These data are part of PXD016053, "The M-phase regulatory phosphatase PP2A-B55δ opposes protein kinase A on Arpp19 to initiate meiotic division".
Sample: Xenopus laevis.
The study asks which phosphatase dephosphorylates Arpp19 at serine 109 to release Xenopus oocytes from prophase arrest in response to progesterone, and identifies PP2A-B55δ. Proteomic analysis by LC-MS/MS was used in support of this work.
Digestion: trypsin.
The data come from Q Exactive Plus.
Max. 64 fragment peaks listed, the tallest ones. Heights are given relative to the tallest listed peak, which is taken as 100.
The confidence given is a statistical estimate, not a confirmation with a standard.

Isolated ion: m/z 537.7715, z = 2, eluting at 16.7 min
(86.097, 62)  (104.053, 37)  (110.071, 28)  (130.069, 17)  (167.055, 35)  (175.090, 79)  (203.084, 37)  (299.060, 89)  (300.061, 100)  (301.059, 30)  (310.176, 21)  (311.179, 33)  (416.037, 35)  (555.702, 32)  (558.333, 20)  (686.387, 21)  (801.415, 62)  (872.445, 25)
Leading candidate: MAADQVANVR
Estimated probability: 90%
Modified residues: none; Theoretical neutral mass: 1073.5288 Da; Precursor error: -0.3 ppm; Intensity explained: 37%; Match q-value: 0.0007; Neutral mass: 1073.528 Da
Explained peaks:
a2+	175.090
y7+	801.415
Imm-M	104.053
b2+	203.084
y8+	872.445
y6+	686.387
y5+	558.333